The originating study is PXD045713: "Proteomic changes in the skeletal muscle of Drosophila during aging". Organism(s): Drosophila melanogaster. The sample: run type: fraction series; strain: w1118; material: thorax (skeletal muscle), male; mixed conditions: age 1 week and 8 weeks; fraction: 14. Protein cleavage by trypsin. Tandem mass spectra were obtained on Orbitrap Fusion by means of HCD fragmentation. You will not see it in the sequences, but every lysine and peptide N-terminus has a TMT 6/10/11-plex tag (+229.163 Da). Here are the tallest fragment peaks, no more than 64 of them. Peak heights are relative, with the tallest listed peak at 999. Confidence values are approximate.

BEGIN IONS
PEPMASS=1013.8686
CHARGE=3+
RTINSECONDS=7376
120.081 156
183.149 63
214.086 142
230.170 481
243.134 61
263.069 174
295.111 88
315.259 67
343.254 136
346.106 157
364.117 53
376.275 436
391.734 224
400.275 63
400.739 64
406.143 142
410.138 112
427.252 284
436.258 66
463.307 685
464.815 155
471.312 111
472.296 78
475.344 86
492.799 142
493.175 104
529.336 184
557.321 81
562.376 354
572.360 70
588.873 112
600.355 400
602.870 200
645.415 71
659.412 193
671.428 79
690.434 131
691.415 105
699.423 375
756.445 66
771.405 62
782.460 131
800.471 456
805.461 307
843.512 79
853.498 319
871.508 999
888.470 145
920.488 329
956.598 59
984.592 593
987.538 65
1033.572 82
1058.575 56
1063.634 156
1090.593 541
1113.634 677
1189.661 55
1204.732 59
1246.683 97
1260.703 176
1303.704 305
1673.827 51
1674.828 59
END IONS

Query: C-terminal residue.
It is lysine (K).

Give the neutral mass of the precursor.
Subtract 1.00728 from the m/z and multiply the result by 3: 3038.584 Da.

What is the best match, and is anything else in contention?
LGAEVTAIEFM(ox)DTIGGVGIDNEVSK (99%)

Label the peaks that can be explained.
* 871.51 = b(7)
* 463.31 = y(2)
* 1113.63 = b(9)
* 984.59 = b(8)
* 1090.59 = y(8)
* 230.17 = tag ion
* 800.47 = b(6)
* 376.28 = y(1)
* 600.36 = b(4)
* 699.42 = b(5)
* 562.38 = y(3)
* 920.49 = y(6)
* 853.50 = b(7)-H2O
* 805.46 = y(5)
* 1303.70 = y(11)
* 1260.70 = b(10)
* 263.07 = int(M(ox)D)
* 346.11 = int(M(ox)DT-H2O)
* 120.08 = immonium F
* 343.25 = b(1)
* 782.46 = b(6)-H2O
* 410.14 = int(FM(ox)D)
* 471.31 = b(3)
* 691.42 = y(4)
* 1246.68 = y(10)
* 295.11 = int(FM(ox))
* 1033.57 = y(7)
* 671.43 = a(5)
* 843.51 = a(7)
* 572.36 = a(4)
* 315.26 = a(1)
* 400.28 = b(2)
* 243.13 = int(IE)
* 956.60 = a(8)
* 1189.66 = y(9)
* 364.12 = int(M(ox)DT)

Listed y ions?
y1, y2, y3, y4, y5, y6, y7, y8, y9, y10 and y11.

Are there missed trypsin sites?
Missed cleavages: none.

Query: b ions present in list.
b1, b2, b3, b4, b5, b6, b7, b8, b9 and b10.

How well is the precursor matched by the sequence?
Using the theoretical m/z of 1013.8702, one obtains an error of -1.6 ppm.